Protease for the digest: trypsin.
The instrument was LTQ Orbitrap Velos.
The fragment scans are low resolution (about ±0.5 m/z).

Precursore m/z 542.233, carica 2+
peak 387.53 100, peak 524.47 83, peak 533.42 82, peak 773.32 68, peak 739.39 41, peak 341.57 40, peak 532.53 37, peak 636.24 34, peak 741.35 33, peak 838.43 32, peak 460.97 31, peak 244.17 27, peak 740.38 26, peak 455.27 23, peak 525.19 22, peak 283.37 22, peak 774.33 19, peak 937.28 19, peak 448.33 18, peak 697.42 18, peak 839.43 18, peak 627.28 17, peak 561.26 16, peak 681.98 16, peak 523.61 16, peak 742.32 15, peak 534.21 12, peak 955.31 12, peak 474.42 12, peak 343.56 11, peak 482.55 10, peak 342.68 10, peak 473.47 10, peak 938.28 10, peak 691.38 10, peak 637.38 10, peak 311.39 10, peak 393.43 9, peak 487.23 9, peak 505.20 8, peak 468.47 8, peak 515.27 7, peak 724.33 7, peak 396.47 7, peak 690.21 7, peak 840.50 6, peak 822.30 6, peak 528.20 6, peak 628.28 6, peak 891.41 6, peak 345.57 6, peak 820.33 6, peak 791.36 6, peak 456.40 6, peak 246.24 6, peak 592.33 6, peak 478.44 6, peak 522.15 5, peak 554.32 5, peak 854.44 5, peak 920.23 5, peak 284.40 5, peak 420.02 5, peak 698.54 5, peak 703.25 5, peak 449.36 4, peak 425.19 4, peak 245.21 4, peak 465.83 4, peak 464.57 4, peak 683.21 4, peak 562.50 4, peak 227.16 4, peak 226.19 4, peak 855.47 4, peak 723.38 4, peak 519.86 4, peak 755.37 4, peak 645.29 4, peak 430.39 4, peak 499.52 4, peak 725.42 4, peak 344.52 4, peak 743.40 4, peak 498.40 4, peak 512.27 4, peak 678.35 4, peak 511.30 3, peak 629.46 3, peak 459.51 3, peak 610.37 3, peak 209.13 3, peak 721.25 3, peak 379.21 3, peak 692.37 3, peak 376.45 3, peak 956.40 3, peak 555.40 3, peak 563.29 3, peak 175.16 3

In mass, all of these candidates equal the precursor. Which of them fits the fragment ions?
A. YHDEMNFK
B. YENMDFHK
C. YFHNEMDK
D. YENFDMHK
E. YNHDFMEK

C: YFHNEMDK.

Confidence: firm
Peaks accounted for: y_2-18 = 244.17; y_6^2+ = 387.53; b_3 = 448.33; b_3 13C = 449.36; y_7^2+ = 460.97; y_4-17 = 505.20; y_4 = 522.15; parent-18^2+ = 533.42; y_5 = 636.24; y_5 13C = 637.38; b_5 = 691.38; b_5 13C = 692.37; y_6-18 = 755.37; y_6 = 773.32; y_6 13C = 774.33; b_6 = 822.30; b_7 = 937.28; b_7 13C = 938.28